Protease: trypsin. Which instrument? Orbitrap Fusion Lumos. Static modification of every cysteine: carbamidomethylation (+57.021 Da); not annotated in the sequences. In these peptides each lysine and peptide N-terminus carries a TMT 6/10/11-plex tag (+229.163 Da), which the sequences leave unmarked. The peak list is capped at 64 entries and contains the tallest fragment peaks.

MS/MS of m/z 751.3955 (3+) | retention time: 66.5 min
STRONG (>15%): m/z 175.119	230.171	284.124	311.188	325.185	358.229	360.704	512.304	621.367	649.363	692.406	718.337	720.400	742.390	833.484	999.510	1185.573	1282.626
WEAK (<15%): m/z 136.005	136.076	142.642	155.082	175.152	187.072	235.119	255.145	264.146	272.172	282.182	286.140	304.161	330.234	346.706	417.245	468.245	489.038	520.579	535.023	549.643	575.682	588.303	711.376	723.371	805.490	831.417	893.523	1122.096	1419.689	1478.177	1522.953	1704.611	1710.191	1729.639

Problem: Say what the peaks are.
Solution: 175.119 (y1); 304.161 (y2); 718.337 (y6); 831.417 (y7); 999.510 (y9); 1185.573 (y11); 1282.626 (y12); 1419.689 (y13); 358.229 (b2); 512.304 (b4); 649.363 (b5); 325.185 (b5++); 720.400 (b6); 360.704 (b6++); 833.484 (b7); 417.245 (b7++); 711.376 (b13++); 330.234 (a2); 621.367 (a5); 692.406 (a6); 805.490 (a7); 155.082 (int PG); 187.072 (int GE); 235.119 (int HP); 282.182 (int PAL); 284.124 (int PGE); 286.140 (int GEV); 468.245 (int PALGE); 230.171 (cleaved tag)

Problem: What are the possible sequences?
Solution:
- GAPGHALHPGEPALGEVEER - 99%

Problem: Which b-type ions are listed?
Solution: b2, b4, b5, b6, b7 and b13.